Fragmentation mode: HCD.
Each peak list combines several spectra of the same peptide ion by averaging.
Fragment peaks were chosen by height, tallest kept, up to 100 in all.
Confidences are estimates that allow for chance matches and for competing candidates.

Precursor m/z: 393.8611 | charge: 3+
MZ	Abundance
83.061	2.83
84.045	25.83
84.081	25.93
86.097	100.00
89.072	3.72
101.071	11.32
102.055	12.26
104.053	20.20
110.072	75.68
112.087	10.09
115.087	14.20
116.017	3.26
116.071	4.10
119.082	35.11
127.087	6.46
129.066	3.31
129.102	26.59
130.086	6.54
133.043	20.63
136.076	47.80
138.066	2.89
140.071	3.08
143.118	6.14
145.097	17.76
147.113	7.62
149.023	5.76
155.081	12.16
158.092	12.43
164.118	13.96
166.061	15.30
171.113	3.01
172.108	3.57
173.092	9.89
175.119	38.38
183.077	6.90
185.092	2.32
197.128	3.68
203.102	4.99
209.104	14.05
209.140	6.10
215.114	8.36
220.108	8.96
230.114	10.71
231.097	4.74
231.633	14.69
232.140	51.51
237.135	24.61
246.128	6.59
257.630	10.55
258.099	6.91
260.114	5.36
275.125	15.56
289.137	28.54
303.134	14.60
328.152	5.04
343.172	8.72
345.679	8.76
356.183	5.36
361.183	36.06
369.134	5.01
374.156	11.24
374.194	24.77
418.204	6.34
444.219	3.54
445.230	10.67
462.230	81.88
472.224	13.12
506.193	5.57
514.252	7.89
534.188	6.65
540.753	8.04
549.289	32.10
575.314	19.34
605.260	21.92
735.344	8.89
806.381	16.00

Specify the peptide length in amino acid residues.
A total of 10 residues.

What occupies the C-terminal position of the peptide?
Arginine, symbol R.

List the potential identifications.
VHHAC[Carbamidomethyl]ITEGR (99%)

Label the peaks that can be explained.
175.119: y1, 232.140: y2, 361.183: y3, 462.230: y4, 575.314: y5, 735.344: y6, 806.381: y7, 472.224: y8^2, 540.753: y9^2, 237.135: b2, 374.194: b3, 445.230: b4, 605.260: b5, 303.134: b5^2, 158.092: y1-17, 215.114: y2-17, 343.172: y3-18, 444.219: y4-18, 356.183: b3-18, 209.140: a2, 203.102: internal TE-28, 209.104: internal HA, 231.097: internal TE, 275.125: internal HH, 369.134: internal HAC[Carbamidomethyl], 506.193: internal HHAC[Carbamidomethyl], 84.045: Imm-E-18, 86.097: Imm-L/I, 102.055: Imm-E, 110.072: Imm-H, 112.087: Imm-R-17, 133.043: Imm-C(cam)

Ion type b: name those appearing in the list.
b2, b3, b4 and b5.

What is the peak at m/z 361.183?
m/z 361.183 is assigned as y3, that is, the last 3 residues (EGR), charge 1+.

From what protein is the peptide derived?
ATP-dependent DNA helicase RecG (recG, P24230), residues 475 to 484.